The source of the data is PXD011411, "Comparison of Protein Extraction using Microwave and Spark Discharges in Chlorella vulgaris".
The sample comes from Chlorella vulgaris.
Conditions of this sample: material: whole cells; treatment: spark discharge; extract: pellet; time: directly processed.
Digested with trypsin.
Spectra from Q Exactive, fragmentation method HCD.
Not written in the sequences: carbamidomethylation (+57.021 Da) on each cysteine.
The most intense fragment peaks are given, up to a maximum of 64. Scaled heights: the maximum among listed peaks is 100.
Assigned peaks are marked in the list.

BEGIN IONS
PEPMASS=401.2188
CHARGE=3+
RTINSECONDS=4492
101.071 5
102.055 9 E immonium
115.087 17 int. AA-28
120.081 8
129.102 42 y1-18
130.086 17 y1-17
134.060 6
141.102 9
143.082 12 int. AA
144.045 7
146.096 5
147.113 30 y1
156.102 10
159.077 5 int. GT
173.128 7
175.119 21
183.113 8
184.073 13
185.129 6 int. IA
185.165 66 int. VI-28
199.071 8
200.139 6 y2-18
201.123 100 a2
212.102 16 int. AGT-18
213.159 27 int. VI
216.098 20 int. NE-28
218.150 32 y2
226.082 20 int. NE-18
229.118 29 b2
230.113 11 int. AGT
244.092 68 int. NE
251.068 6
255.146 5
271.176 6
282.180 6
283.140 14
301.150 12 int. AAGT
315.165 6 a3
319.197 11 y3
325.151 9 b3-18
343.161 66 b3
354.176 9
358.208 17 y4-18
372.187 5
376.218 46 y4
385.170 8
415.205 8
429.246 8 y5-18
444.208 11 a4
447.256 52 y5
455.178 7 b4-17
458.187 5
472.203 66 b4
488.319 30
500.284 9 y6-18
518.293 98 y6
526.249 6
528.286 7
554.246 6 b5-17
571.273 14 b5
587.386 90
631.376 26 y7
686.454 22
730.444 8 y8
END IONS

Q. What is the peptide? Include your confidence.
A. DINEVIAAGTAK, 99%

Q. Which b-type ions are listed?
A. b2, b3, b4 and b5.

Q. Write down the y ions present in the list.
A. y1, y2, y3, y4, y5, y6, y7 and y8.

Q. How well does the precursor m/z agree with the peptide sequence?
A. The m/z calculates to 401.2189, so the error is -0.4 ppm.

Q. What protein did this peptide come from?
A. 60S acidic ribosomal protein P2 (D9Q98_003054, A0A9D4TUK1), residues 50 to 61.